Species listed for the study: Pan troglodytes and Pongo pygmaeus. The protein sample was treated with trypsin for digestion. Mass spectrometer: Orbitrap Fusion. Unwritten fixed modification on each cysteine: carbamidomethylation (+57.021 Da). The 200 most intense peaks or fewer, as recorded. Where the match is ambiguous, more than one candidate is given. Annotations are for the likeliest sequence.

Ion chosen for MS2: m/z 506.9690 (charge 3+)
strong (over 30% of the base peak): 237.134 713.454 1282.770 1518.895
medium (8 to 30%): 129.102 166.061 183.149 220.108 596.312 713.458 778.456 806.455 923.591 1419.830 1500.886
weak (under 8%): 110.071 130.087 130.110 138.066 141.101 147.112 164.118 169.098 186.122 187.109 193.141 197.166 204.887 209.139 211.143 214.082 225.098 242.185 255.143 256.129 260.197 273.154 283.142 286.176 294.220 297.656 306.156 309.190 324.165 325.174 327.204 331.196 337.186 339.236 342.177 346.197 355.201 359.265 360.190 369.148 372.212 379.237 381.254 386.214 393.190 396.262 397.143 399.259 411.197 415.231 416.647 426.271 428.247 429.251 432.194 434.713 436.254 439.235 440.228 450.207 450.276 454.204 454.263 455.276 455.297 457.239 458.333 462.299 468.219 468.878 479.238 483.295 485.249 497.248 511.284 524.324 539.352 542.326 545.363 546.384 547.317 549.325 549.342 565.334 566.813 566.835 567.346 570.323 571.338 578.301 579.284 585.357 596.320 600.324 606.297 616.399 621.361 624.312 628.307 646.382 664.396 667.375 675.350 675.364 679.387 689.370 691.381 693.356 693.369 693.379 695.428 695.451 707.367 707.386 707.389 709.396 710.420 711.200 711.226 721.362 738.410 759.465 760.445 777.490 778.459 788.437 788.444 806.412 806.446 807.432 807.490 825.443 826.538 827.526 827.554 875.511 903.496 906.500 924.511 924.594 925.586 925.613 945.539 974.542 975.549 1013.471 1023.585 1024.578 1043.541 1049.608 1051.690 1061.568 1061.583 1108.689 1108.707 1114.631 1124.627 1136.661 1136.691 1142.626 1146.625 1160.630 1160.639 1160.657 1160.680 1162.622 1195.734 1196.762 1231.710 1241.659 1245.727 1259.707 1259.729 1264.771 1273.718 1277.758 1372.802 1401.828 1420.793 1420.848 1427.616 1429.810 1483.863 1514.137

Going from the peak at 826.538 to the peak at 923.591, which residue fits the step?
Gap: 97.053 | Match: proline (P) | Residue mass: 97.053

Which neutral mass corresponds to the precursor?
1517.885 Da; that is (m/z − 1.00728) times 3.

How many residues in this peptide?
15 residues in total.

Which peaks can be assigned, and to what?
147.112 y1
260.197 y2
359.265 y3
458.333 y4
545.363 y5
616.399 y6
713.454 y7
826.538 y8
923.591 y9
462.299 y9++
1051.690 y10
1108.707 y11
1195.734 y12
1282.770 y13
1419.830 y14
710.420 y14++
237.134 b2
324.165 b3
411.197 b4
468.219 b5
596.312 b6
693.369 b7
806.455 b8
903.496 b9
974.542 b10
1061.568 b11
1160.639 b12
1259.707 b13
1372.802 b14
129.102 y1-H2O
130.087 y1-NH3
242.185 y2-H2O
695.451 y7-H2O
1264.771 y13-H2O
1401.828 y14-H2O
306.156 b3-H2O
393.190 b4-H2O
450.207 b5-H2O
578.301 b6-H2O
579.284 b6-NH3
675.364 b7-H2O
788.444 b8-H2O
1142.626 b12-H2O
209.139 a2
778.456 a8
875.511 a9
1231.710 a13
1518.895 precursor
141.101 int. PA-CO
169.098 int. PA
183.149 int. PI-CO
186.122 int. GK
187.109 int. SV
211.143 int. PI
225.098 int. HS
255.143 int. SGK-H2O
256.129 int. PAS
273.154 int. SGK
286.176 int. SVV
339.236 int. KPI
360.190 int. SSGK
369.148 int. HSSG
396.262 int. GKPI
399.259 int. SVVL
454.263 int. PASVV
565.334 int. PIPASV
567.346 int. PASVVL
110.071 Imm-H
924.594 y9 iso1

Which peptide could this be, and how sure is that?
VHSSGKPIPASVVLK
Confidence in the match: 99%

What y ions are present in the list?
y1, y2, y3, y4, y5, y6, y7, y8, y9, y10, y11, y12, y13 and y14.